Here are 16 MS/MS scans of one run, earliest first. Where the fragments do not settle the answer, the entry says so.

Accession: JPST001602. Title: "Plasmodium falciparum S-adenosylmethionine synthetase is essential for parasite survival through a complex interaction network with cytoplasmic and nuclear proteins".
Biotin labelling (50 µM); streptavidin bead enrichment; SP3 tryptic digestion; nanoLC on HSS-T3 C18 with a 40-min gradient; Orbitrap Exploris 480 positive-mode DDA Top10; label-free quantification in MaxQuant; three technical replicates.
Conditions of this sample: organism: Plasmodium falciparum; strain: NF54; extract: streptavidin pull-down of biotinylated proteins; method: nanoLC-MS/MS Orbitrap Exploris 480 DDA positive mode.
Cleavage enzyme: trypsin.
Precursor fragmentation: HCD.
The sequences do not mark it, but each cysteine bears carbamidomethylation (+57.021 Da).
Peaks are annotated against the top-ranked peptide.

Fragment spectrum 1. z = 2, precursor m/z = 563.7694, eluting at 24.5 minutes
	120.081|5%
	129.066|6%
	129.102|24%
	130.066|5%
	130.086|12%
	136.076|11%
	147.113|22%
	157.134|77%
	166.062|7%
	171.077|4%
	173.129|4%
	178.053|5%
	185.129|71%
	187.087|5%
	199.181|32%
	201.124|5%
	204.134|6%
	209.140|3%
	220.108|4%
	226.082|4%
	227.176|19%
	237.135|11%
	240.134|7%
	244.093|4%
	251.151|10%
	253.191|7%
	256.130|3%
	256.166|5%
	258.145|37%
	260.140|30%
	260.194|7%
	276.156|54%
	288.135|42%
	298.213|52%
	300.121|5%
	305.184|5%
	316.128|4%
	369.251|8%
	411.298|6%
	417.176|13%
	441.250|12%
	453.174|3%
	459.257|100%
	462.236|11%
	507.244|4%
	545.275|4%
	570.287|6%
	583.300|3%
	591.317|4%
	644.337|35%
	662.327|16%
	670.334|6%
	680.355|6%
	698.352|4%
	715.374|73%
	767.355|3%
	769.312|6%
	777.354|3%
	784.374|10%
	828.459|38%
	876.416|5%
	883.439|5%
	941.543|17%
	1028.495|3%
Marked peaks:
* 583.300 = y4+
* 670.334 = y5+ +S
* 784.374 = y6+ +N
* 883.439 = y7+ +V
* 244.093 = b2+ +EN
* 767.355 = y6-NH3+
* 226.082 = b2-H2O+
* 120.081 = Imm-F
Putative IDs:
1) ENVNSFNFR: good
Probably co-isolated: AILLAGQPGTGK, charge 2, m/z 563.34; its peaks: y1+ 147.113, b2+ 185.129, y2+ 204.134, b3+ 298.213, y3+ 305.184, b4+ 411.298, y5+ 459.257, y7+ 644.337, y8+ 715.374, y9+ 828.459, y10+ 941.543

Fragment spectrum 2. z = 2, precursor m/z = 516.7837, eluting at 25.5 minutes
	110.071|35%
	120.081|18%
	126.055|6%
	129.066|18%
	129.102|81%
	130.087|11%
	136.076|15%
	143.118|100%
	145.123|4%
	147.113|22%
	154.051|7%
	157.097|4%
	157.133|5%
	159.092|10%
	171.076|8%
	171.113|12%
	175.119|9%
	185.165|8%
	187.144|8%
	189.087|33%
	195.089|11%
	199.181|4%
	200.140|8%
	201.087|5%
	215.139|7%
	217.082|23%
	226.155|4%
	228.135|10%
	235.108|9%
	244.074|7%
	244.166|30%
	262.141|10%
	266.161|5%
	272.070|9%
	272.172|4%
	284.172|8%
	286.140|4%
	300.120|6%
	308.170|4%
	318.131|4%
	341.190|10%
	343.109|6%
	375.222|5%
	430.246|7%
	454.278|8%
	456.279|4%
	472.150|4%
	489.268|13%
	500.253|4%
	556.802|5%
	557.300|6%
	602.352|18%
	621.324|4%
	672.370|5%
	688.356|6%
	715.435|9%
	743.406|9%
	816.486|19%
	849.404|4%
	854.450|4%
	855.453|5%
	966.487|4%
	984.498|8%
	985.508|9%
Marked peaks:
* 147.113 = y1+ +K
* 262.141 = y2+ +D
* 375.222 = y3+ +I
* 489.268 = y4+ +N
* 602.352 = y5+ +I
* 715.435 = y6+ +L
* 816.486 = y7+ +T
* 217.082 = b2+ +SE
* 318.131 = b3+ +T
* 129.102 = y1-H2O+
* 130.087 = y1-NH3+
* 300.120 = b3-H2O+
* 189.087 = a2+
Putative IDs:
1) SETLINIDK: firm

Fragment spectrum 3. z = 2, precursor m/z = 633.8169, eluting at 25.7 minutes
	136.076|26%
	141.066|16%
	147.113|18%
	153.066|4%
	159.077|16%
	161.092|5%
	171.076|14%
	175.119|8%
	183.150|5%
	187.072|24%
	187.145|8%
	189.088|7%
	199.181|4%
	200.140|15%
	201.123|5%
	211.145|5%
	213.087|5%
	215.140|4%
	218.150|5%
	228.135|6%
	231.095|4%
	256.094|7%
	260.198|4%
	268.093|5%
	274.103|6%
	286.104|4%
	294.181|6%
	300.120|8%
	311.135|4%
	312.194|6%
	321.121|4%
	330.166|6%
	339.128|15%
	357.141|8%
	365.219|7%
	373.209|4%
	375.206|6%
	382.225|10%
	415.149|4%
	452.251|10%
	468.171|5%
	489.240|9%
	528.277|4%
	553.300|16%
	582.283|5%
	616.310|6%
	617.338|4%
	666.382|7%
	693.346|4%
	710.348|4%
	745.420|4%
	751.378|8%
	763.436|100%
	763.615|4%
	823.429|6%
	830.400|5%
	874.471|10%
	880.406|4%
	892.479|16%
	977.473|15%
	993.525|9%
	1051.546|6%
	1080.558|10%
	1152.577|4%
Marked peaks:
* 147.113 = y1+ +K
* 218.150 = y2+ +A
* 365.219 = y3+ +F
* 452.251 = y4+ +S
* 553.300 = y5+ +T
* 666.382 = y6+ +L
* 763.436 = y7+ +P
* 382.225 = y7++
* 892.479 = y8+ +E
* 993.525 = y9+ +T
* 1080.558 = y10+ +S
* 187.072 = b2+ +AD
* 274.103 = b3+ +S
* 200.140 = y2-H2O+
* 201.123 = y2-NH3+
* 745.420 = y7-H2O+
* 874.471 = y8-H2O+
* 256.094 = b3-H2O+
* 357.141 = b4-H2O+
* 159.077 = a2+
* 161.092 = int(ST-CO)
* 171.076 = int(ST-H2O)
* 183.150 = int(PL-CO)
* 187.145 = int(LT-CO)
* 189.088 = int(ST)
* 211.145 = int(PL)
* 215.140 = int(LT)
* 294.181 = int(PLT-H2O)
* 312.194 = int(PLT)
Putative IDs:
1) ADSTEPLTSFAK: firm

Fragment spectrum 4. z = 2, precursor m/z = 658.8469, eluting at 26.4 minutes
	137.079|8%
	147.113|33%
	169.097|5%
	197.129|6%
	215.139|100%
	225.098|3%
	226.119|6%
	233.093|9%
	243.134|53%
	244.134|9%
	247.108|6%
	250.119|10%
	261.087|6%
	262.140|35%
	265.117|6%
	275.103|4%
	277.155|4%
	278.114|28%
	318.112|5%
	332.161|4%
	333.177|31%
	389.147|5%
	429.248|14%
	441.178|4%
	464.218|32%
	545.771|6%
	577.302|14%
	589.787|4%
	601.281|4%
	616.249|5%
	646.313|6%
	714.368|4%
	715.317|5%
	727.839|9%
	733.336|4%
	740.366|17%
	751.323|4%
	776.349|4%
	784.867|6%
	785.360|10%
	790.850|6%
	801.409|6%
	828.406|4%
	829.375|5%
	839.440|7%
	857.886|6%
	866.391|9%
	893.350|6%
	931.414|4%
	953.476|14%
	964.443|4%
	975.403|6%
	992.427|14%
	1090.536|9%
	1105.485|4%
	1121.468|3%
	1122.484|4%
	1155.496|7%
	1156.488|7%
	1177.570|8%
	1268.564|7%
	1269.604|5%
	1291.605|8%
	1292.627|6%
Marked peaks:
* 147.113 = y1+ +K
* 429.248 = y5+
* 801.409 = y9+
* 169.097 = b2+ +AP
Putative IDs:
1) APAYISIGDPGAGK: good
Probably co-isolated: LEYNYNSHNVYIMADK, charge 3, m/z 658.64; its peaks: b2+ 243.134, y2+ 262.140, y3+ 333.177, y4+ 464.218, y5+ 577.302, y6+ 740.366, y8+ 953.476, y9+ 1090.536, y10+ 1177.570, y11+ 1291.605

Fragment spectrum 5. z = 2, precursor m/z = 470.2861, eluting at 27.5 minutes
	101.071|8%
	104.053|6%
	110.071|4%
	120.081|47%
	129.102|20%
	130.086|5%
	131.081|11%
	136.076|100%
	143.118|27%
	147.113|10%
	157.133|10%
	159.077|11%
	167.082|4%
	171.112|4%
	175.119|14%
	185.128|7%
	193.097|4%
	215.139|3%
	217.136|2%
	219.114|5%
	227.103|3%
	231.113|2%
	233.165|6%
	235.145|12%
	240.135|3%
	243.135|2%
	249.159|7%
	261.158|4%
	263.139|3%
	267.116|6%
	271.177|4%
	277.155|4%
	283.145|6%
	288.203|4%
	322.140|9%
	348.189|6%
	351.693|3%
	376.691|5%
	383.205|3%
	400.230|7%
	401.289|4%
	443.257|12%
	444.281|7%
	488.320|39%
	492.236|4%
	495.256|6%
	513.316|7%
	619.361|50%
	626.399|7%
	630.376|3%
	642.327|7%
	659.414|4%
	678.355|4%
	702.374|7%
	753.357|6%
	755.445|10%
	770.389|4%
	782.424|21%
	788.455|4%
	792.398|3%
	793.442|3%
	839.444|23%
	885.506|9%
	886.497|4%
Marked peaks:
* 175.119 = y1+ +R
* 400.230 = y3+ +PQ
* 513.316 = y4+ +L
* 626.399 = y5+ +I
* 755.445 = y6+ +E
* 185.128 = b2+ +AL
* 383.205 = y3-NH3+
* 157.133 = a2+
* 101.071 = Imm-Q
Putative IDs:
1) ALEILPQR: good

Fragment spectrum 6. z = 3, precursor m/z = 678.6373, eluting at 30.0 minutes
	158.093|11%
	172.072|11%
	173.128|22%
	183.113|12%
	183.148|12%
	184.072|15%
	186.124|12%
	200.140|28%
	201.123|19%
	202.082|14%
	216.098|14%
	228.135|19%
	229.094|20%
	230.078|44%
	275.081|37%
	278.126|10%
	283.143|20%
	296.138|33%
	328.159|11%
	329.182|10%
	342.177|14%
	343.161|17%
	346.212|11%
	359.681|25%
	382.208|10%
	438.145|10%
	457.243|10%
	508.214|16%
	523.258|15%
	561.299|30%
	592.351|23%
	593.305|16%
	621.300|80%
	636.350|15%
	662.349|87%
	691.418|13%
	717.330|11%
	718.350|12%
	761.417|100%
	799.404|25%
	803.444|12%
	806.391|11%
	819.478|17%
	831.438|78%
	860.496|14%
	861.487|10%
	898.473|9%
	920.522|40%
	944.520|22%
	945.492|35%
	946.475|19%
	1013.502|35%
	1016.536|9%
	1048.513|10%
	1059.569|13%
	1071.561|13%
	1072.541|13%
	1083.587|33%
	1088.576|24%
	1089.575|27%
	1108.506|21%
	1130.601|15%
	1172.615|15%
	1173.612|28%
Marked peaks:
* 717.330 = y5+
* 1108.506 = y8+ +YID
* 201.123 = b2+ +VT
* 158.093 = y1-NH3+
* 183.113 = b2-H2O+
* 173.128 = a2+
Putative IDs:
1) VTNAFDDYYIDEEHFR: tentative
Probably co-isolated: SAHPDIPIIGGNVVTSQQAK, charge 3, m/z 678.03; its peaks: b3+ 296.138, b5+ 508.214, y5+ 561.299, b6+ 621.300, y6+ 662.349, b7+ 718.350, y7+ 761.417, b8+ 831.438, b9+ 944.520, y11+ 1088.576

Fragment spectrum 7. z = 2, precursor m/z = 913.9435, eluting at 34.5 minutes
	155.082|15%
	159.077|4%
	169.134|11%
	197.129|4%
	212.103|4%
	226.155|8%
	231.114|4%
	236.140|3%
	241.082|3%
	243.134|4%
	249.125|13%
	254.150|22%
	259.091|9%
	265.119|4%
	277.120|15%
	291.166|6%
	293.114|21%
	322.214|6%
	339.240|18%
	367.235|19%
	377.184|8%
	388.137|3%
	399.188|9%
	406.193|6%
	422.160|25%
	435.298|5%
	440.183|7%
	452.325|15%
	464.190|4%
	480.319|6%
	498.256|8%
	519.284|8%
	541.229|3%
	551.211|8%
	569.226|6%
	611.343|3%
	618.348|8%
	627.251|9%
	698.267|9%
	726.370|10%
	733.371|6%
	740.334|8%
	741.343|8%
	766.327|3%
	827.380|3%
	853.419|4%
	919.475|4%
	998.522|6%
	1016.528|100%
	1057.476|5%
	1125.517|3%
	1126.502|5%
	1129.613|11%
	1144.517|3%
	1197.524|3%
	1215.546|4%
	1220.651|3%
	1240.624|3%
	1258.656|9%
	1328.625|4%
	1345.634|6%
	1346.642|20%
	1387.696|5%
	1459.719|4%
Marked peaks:
* 291.166 = y3+ +GSK
* 406.193 = y4+ +D
* 519.284 = y5+ +I
* 618.348 = y6+ +V
* 733.371 = y7+ +D
* 919.475 = y9+ +SV
* 1016.528 = y10+ +P
* 1129.613 = y11+ +I
* 1258.656 = y12+ +E
* 1387.696 = y13+ +E
* 277.120 = b2+ +EF
* 440.183 = b3+ +Y
* 569.226 = b4+ +E
* 698.267 = b5+ +E
* 998.522 = y10-H2O+
* 551.211 = b4-H2O+
* 249.125 = a2+
* 541.229 = a4+
* 399.188 = int(PSVD)
* 422.160 = int(YEE)
* 498.256 = int(PSVDV)
* 611.343 = int(PSVDVI)
Putative IDs:
1) EFYEEIPSVDVIDGSK: firm

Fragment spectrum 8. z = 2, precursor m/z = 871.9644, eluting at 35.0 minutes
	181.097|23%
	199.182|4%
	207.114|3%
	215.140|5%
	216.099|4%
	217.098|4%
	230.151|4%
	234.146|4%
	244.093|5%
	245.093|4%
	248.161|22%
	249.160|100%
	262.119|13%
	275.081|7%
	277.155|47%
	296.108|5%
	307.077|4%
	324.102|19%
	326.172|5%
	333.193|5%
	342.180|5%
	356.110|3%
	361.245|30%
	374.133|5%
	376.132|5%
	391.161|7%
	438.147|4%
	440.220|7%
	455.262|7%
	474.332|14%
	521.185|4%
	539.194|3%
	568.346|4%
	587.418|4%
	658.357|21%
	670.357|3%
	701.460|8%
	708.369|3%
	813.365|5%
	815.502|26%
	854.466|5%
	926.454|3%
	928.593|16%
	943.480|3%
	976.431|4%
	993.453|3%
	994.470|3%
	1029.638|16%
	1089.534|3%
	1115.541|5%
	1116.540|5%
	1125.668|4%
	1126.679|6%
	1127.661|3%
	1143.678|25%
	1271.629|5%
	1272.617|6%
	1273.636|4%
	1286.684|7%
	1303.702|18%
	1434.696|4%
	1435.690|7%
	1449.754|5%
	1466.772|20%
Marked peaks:
* 248.161 = y2+ +TK
* 361.245 = y3+ +L
* 474.332 = y4+ +I
* 587.418 = y5+ +L
* 701.460 = y6+ +N
* 815.502 = y7+ +N
* 928.593 = y8+ +I
* 1029.638 = y9+ +T
* 1143.678 = y10+ +N
* 1303.702 = y11+ +C
* 1466.772 = y12+ +Y
* 277.155 = b2+ +YI
* 440.220 = b3+ +Y
* 230.151 = y2-H2O+
* 1125.668 = y10-H2O+
* 1286.684 = y11-NH3+
* 1449.754 = y12-NH3+
* 249.160 = a2+
* 215.140 = int(TI)
* 216.099 = int(NT)
* 275.081 = int(CN)
* 296.108 = int(YC-CO)
* 324.102 = int(YC)
* 342.180 = int(INN)
* 376.132 = int(CNT)
* 438.147 = int(YCN)
* 455.262 = int(INNL)
* 539.194 = int(YCNT)
Putative IDs:
1) YIYCNTINNLILTK: firm

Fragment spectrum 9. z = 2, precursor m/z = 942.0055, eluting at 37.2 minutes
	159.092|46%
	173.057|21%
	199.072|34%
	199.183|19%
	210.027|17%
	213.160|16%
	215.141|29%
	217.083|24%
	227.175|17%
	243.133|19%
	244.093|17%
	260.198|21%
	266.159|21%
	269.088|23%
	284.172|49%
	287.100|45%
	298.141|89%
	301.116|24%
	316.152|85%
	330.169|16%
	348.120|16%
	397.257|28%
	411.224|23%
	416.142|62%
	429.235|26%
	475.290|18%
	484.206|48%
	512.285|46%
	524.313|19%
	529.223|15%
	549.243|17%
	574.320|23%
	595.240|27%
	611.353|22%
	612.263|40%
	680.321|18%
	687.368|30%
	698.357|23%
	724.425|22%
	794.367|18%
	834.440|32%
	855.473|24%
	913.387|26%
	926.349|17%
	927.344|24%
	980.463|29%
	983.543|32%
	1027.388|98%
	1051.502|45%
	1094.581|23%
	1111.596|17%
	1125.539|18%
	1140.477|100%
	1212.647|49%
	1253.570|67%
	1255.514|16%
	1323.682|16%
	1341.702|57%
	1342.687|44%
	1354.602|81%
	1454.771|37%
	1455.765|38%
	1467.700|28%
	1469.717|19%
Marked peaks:
* 284.172 = y2+ +HK
* 397.257 = y3+ +I
* 512.285 = y4+ +D
* 611.353 = y5+ +V
* 855.473 = y7+ +ML
* 983.543 = y8+ +Q
* 1111.596 = y9+ +Q
* 1212.647 = y10+ +T
* 1454.771 = y12+ +LE
* 217.083 = b2+ +ES
* 316.152 = b3+ +V
* 429.235 = b4+ +L
* 1323.682 = y11-H2O+
* 199.072 = b2-H2O+
* 298.141 = b3-H2O+
* 411.224 = b4-H2O+
* 524.313 = b5-H2O+
* 1469.717 = b13-NH3+
* 1455.765 = y12+ iso1
Putative IDs:
1) ESVLLETQQMLVDIHK: firm

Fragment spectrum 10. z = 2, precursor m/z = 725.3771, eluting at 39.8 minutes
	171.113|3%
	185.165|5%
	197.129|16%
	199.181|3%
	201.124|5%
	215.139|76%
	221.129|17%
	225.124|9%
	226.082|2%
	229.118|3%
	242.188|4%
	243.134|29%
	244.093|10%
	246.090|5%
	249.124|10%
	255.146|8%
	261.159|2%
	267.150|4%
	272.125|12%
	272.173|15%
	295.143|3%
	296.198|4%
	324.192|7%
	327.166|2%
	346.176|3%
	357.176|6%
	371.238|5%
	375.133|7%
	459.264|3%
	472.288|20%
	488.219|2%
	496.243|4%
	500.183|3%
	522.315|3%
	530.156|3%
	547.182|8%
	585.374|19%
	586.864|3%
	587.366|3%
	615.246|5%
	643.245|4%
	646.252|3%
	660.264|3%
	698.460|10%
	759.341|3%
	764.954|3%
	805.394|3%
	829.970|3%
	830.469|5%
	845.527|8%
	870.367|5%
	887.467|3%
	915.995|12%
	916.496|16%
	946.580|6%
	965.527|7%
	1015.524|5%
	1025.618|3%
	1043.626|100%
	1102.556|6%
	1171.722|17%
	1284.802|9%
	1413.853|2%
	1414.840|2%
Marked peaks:
* 805.394 = y6+
* 1015.524 = y8+ +PL
* 1102.556 = y9+ +S
* 249.124 = b2+ +TF
* 221.129 = a2+
Putative IDs:
1) TFVSPLSNFYFK: good
Probably co-isolated: ELVGDMNELKPTFLITVPR, charge 3, m/z 724.73; its peaks: b2+ 243.134, y2+ 272.173, y3+ 371.238, y4+ 472.288, y5+ 585.374, y6+ 698.460, y7+ 845.527, y9+ 1043.626, y10+ 1171.722, y11+ 1284.802, y12+ 1413.853

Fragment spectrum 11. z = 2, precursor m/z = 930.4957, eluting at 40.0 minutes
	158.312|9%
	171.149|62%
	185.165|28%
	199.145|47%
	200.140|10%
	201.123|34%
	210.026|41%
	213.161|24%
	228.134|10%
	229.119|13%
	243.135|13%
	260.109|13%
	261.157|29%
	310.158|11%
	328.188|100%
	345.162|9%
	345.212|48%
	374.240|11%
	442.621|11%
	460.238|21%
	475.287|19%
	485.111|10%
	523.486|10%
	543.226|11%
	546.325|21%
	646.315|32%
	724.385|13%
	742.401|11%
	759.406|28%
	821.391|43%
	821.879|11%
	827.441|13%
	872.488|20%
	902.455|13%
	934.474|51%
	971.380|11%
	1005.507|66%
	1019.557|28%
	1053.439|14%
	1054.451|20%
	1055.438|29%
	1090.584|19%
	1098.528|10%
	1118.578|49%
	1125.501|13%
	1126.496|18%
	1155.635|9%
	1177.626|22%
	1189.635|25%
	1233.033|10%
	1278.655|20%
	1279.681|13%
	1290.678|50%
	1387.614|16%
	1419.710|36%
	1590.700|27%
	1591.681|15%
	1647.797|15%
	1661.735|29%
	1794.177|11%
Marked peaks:
* 261.157 = y2+ +NK
* 374.240 = y3+ +L
* 475.287 = y4+ +T
* 546.325 = y5+ +A
* 821.391 = y7+ +CD
* 934.474 = y8+ +L
* 1005.507 = y9+ +A
* 1118.578 = y10+ +L
* 1189.635 = y11+ +A
* 1290.678 = y12+ +T
* 1419.710 = y13+ +E
* 1647.797 = y15+ +DI
* 213.161 = b2+ +VL
* 328.188 = b3+ +D
* 742.401 = b7+
* 724.385 = b7-H2O+
* 185.165 = a2+
* 200.140 = int(LN-CO)
* 201.123 = int(LD-CO)
* 228.134 = int(LN)
* 229.119 = int(LD)
* 243.135 = int(IE)
* 345.162 = int(ALC)
Putative IDs:
1) VLDIETALALCDATLNK: firm

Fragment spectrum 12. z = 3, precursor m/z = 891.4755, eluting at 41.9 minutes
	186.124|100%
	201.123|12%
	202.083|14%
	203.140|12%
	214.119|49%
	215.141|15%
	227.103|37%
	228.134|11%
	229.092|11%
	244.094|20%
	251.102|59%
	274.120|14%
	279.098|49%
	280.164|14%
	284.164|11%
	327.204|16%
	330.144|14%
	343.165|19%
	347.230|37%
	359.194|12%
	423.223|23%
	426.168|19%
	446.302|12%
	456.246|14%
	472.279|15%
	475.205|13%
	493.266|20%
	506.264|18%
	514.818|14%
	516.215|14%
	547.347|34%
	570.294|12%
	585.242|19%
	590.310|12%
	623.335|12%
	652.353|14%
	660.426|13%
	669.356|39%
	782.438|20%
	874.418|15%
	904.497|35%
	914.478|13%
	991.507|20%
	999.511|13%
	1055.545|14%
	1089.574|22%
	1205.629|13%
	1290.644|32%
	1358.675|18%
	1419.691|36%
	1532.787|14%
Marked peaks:
* 347.230 = y3+ +TVK
* 446.302 = y4+ +V
* 547.347 = y5+ +T
* 660.426 = y6+ +I
* 904.497 = y8+ +DE
* 1089.574 = y10+ +NA
* 1290.644 = y12+ +SN
* 1419.691 = y13+ +E
* 1532.787 = y14+ +I
* 214.119 = b2+ +NV
* 327.204 = b3+ +I
* 570.294 = b5+ +DQ
* 669.356 = b6+ +V
* 782.438 = b7+ +I
* 215.141 = y4-NH3++
* 186.124 = a2+
* 201.123 = int(TV)
* 202.083 = int(SN)
* 228.134 = int(QV)
* 229.092 = int(NN)
* 244.094 = int(DQ)
* 343.165 = int(DQV)
* 359.194 = int(IGST)
* 456.246 = int(VIDQ)
Putative IDs:
1) NVIDQVIGSTLIESNNADEITVTVK: firm

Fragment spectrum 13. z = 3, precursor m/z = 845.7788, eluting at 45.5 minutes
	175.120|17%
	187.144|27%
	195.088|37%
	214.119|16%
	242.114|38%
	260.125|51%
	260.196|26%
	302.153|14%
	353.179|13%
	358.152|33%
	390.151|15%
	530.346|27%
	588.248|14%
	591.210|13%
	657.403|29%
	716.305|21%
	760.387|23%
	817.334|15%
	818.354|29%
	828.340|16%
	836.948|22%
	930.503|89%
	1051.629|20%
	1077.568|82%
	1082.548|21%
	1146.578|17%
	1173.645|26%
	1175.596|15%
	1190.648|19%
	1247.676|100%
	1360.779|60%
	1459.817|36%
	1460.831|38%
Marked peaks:
* 175.120 = y1+ +R
* 530.346 = y4+ +NLK
* 760.387 = y6+ +DD
* 930.503 = y8+ +GL
* 1077.568 = y9+ +F
* 1190.648 = y10+ +L
* 1247.676 = y11+ +G
* 1360.779 = y12+ +L
* 1459.817 = y13+ +V
* 260.125 = b3+ +TGT
* 1173.645 = y10-NH3+
* 242.114 = b3-H2O+
* 1460.831 = y13+ iso1
Putative IDs:
1) TGTLTEDNMIVLGLFGLDDNLKR: good

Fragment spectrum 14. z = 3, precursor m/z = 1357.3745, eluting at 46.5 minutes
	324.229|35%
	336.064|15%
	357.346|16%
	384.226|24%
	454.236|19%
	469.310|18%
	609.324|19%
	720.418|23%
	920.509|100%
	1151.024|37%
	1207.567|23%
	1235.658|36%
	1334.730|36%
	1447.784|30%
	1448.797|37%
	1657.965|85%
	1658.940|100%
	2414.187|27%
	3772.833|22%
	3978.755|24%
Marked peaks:
* 609.324 = y5+
* 920.509 = y8+ +PIT
* 1235.658 = y11+ +DSI
* 1334.730 = y12+ +V
* 1447.784 = y13+ +I
* 1657.965 = y15+ +PI
* 324.229 = int(IPI)
* 384.226 = int(GINV)
* 1448.797 = y13+ iso1
Putative IDs:
1) IGINVNLDDTSGIHTIYDDENIPIIVDSIPITYIGEK: tentative

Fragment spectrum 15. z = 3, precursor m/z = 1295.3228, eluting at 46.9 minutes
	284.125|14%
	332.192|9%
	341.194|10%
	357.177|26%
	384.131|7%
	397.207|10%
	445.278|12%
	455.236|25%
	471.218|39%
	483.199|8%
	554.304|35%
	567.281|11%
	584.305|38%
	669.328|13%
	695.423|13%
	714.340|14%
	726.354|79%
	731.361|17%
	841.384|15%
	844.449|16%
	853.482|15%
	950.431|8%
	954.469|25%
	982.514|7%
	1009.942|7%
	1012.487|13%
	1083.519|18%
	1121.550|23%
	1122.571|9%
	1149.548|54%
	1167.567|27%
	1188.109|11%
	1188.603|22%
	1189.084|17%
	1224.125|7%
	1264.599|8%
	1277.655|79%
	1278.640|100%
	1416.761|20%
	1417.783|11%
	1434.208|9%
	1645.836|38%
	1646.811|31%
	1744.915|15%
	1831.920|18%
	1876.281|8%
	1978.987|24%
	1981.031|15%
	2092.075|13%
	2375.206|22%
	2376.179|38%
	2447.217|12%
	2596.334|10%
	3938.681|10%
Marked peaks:
* 332.192 = y3+ +ANK
* 445.278 = y4+ +I
* 695.423 = y6+ +HI
* 853.482 = y8+ +SA
* 982.514 = y9+ +E
* 1416.761 = y13+
* 1645.836 = y16+ +GGD
* 1744.915 = y17+ +V
* 1831.920 = y18+ +S
* 1978.987 = y19+ +F
* 2092.075 = y20+ +I
* 2375.206 = y23+ +PDA
* 1188.109 = y23++
* 357.177 = b3+ +NIE
* 471.218 = b4+ +N
* 584.305 = b5+ +I
* 731.361 = b6+ +F
* 844.449 = b7+ +I
* 567.281 = b5-NH3+
* 714.340 = b6-NH3+
* 284.125 = int(APD)
* 397.207 = int(PDAI)
* 1188.603 = y23++ iso1
Putative IDs:
1) NIENIFISSSSVFAPDAIFSVGGDGTYLESAHIIANK: good

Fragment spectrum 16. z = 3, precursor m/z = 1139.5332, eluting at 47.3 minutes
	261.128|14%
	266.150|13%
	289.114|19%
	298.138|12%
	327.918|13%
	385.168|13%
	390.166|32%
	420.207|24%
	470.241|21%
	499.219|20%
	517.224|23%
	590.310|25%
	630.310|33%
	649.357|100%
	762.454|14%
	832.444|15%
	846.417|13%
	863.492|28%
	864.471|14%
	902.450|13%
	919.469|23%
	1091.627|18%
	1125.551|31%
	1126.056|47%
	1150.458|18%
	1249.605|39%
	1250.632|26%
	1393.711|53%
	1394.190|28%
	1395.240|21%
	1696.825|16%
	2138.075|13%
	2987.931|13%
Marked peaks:
* 420.207 = y4+
* 590.310 = y6+ +GI
* 832.444 = y8+ +LE
* 919.469 = y9+ +S
* 1249.605 = y12+ +GSW
* 1125.551 = y22++
* 902.450 = y9-NH3+
* 266.150 = int(PPA)
* 470.241 = int(PPAFG)
* 1126.056 = y22++ iso1
Putative IDs:
1) CEDATFQTDVPPAFGIFDGVGSWSLEGIDASK: tentative